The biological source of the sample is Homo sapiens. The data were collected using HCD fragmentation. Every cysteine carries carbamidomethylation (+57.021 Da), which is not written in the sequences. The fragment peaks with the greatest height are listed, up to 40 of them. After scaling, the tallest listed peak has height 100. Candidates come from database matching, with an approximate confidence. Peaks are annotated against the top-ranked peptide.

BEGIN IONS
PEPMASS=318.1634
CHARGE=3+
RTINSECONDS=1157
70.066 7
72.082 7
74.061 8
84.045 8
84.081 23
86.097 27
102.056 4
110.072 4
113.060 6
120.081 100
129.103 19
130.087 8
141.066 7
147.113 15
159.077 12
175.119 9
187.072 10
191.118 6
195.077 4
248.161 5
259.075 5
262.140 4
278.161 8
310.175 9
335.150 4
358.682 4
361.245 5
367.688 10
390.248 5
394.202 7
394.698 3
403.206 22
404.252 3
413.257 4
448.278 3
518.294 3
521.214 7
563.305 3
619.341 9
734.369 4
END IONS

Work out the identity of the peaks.
147.113 (y1), 74.061 (y1++), 262.140 (y2), 518.294 (y4), 619.341 (y5), 310.175 (y5++), 734.369 (y6), 367.688 (y6++), 403.206 (y7++), 129.103 (y1-H2O), 130.087 (y1-NH3), 358.682 (y6-H2O++), 394.202 (y7-H2O++), 191.118 (a2), 159.077 (internal AD-CO), 187.072 (internal AD), 84.045 (imm(Q-NH3)), 84.081 (imm(K-NH3)), 120.081 (imm(F))

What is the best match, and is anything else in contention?
FADTQKDK [secure, 99%]